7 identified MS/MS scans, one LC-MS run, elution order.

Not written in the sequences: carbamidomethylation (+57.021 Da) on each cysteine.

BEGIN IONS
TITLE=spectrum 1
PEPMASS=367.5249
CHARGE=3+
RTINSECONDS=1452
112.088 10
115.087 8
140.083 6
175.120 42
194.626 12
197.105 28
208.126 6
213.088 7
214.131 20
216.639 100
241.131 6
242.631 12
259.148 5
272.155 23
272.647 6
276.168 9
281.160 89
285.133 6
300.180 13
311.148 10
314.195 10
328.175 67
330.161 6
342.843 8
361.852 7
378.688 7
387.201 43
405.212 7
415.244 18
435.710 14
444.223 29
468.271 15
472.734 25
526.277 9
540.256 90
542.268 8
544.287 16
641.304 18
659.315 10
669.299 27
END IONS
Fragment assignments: Imm-R-NH3 = 112.088; y(1) = 175.120; b(2)-NH3 = 197.105; y(3)-NH3 2+ = 208.126; int(PD) = 213.088; b(2) = 214.131; y(3) 2+ = 216.639; y(4)-H2O 2+ = 272.155; y(4)-NH3 2+ = 272.647; y(4) 2+ = 281.160; a(3) = 300.180; b(3)-NH3 = 311.148; y(2)-NH3 = 314.195; b(3) = 328.175; y(5)-NH3 2+ = 330.161; precursor-NH3 3+ = 361.852; y(6)-NH3 2+ = 378.688; y(6) 2+ = 387.201; y(3)-NH3 = 415.244; y(7)-NH3 2+ = 435.710; y(7) 2+ = 444.223; b(5) = 540.256; y(4)-NH3 = 544.287; a(6) = 641.304; y(5)-NH3 = 659.315; b(6) = 669.299
Leading candidate: GRNPDETRR, very high

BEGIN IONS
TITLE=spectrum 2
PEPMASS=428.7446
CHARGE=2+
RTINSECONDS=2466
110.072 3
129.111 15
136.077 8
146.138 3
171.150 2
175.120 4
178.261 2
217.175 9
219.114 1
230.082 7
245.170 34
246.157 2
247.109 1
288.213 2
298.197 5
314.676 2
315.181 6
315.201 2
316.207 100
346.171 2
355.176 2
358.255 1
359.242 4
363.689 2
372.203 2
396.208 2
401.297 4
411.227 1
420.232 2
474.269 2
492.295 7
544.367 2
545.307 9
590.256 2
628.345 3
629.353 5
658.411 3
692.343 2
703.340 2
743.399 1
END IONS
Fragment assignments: Imm-H = 110.072; y(1) = 175.120; y(5) 2+ = 315.181; y(6)-NH3 2+ = 363.689; y(6) 2+ = 372.203; precursor-NH3 2+ = 420.232; y(4) = 492.295; y(5) = 629.353; y(6) = 743.399
Leading candidate: INHGIFR, high

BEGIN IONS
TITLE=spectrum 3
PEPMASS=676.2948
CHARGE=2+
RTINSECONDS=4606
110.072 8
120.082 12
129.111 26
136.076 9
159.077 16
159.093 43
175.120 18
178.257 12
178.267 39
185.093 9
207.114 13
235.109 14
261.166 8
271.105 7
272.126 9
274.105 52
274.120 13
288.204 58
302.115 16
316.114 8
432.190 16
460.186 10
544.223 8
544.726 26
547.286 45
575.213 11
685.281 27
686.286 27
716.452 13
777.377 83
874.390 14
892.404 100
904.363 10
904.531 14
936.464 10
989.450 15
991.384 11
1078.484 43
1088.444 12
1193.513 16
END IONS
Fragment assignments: b(2) = 159.077; Imm-W = 159.093; y(1) = 175.120; b(3) = 274.105; int(DW-CO) = 274.120; y(2) = 288.204; int(DW) = 302.115; a(4) = 432.190; b(4) = 460.186; y(5) = 547.286; b(5) = 575.213; y(7) = 777.377; y(8)-H2O = 874.390; y(8) = 892.404; y(9) = 1078.484; y(10) = 1193.513
Leading candidate: TGDWDTEGSDLR, very high

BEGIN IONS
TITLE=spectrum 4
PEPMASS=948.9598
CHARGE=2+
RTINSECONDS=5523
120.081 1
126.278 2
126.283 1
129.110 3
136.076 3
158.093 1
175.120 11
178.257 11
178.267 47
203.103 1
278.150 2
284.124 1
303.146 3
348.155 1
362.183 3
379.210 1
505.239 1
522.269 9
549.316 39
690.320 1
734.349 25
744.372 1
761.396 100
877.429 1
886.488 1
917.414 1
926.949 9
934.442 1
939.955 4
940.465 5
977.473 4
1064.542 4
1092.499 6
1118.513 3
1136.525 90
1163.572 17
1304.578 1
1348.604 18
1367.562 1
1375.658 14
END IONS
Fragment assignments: Imm-F = 120.081; Imm-Y = 136.076; y(1)-NH3 = 158.093; y(1) = 175.120; b(2) = 203.103; int(PDA) = 284.124; b(3)-H2O = 348.155; y(3)-NH3 = 362.183; y(3) = 379.210; b(4)-NH3 = 505.239; b(4) = 522.269; y(5) = 549.316; b(6) = 734.349; y(7)-NH3 = 744.372; y(7) = 761.396; precursor-H2O 2+ = 939.955; precursor-H2O 2+ isotope = 940.465; y(9) = 977.473; b(10)-H2O = 1118.513; b(10) = 1136.525; y(11) = 1163.572; b(12) = 1348.604; y(13) = 1375.658
Leading candidate: TTYRPDSVTDPDAVGFR, very high

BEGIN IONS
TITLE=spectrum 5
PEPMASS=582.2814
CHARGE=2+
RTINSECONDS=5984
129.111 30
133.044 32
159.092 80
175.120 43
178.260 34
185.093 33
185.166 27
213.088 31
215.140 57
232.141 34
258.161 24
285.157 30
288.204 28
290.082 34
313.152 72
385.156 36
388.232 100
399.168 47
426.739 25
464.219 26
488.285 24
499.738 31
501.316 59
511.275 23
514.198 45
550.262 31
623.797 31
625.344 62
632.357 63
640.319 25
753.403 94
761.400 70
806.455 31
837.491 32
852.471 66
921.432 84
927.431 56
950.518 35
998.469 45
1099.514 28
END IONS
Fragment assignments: Imm-C(cam) = 133.044; y(1) = 175.120; a(2) = 215.140; y(2) = 232.141; b(3)-H2O = 385.156; y(4) = 388.232; y(5) = 501.316; b(4)-H2O = 514.198; y(6) = 632.357; y(7) = 761.400; y(8) = 921.432
Leading candidate: ELCEMIGVGR, very high
Likely co-fragmented peptide: DPWVFTAGTEEHQAR, 3+, precursor 581.94. Ions: b(2) = 213.088; b(3) = 399.168; y(4) = 511.275; y(5) = 640.319; y(8) = 927.431; y(9) = 998.469; y(10) = 1099.514

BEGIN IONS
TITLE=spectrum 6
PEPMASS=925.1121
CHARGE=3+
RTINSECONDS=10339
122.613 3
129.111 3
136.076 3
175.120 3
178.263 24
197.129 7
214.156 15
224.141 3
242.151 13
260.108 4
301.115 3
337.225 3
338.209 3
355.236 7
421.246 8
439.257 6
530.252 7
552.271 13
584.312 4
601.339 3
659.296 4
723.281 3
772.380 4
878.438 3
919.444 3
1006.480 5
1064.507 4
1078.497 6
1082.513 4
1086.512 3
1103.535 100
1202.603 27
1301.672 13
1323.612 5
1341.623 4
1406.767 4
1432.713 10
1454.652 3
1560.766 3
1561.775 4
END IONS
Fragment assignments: Imm-Y = 136.076; y(1) = 175.120; int(VP) = 197.129; a(2) = 214.156; b(2)-H2O = 224.141; b(2) = 242.151; int(QM) = 260.108; int(GDQ) = 301.115; b(3)-H2O = 337.225; b(3)-NH3 = 338.209; b(3) = 355.236; b(4)-NH3 = 439.257; y(4) = 530.252; y(9) 2+ = 552.271; b(5)-H2O = 601.339; y(5) = 659.296; y(6) = 772.380; y(7) = 919.444; y(8) = 1006.480; b(9)-H2O = 1064.507; b(9) = 1082.513; y(9)-NH3 = 1086.512; y(9) = 1103.535; y(10) = 1202.603; y(11) = 1301.672; b(11)-H2O = 1323.612; b(11) = 1341.623; y(12) = 1432.713; b(12)-H2O = 1454.652; y(13) = 1560.766; y(13) isotope = 1561.775
Leading candidate: QLITYYGDQMQMVVPSFLEHSMR, very high

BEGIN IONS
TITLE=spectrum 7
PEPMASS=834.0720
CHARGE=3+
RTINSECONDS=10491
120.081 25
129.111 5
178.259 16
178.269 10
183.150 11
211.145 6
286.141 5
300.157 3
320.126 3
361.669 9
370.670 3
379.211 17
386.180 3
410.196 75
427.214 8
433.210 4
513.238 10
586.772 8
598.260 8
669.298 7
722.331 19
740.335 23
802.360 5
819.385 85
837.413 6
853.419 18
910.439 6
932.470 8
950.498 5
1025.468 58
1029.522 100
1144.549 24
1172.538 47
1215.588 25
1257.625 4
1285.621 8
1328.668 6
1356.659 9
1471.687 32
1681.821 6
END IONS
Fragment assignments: Imm-F = 120.081; int(PL-CO) = 183.150; int(PL) = 211.145; int(LGD) = 286.141; int(IAD) = 300.157; int(GDF) = 320.126; y(6) 2+ = 361.669; b(7) 2+ = 370.670; y(3) = 379.211; b(3) = 386.180; y(7) 2+ = 410.196; b(8) 2+ = 427.214; int(LGDF) = 433.210; b(10) 2+ = 513.238; b(11) 2+ = 586.772; b(5) = 598.260; b(6) = 669.298; y(6) = 722.331; b(7) = 740.335; y(7)-NH3 = 802.360; y(7) = 819.385; b(8) = 853.419; b(9) = 910.439; y(8) = 932.470; b(10) = 1025.468; y(9) = 1029.522; y(10) = 1144.549; b(11) = 1172.538; y(11) = 1215.588; a(12) = 1257.625; b(12) = 1285.621; y(12) = 1328.668; b(13) = 1356.659; b(14) = 1471.687; b(16) = 1681.821
Leading candidate: DRNPDAALGDFIADPLPPMDFGR, very high

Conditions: Derived from Rhizobium etli CFN 42. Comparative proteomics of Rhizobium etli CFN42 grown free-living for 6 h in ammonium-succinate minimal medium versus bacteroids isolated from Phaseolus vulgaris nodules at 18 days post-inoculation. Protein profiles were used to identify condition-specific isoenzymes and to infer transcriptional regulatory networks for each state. Recorded for this sample: strain: CFN42; material: bacteroids from root nodules; setting: symbiosis with Phaseolus vulgaris; time: 18 days post-inoculation. Proteolytic enzyme: trypsin. How were the spectra acquired? On LTQ, using HCD.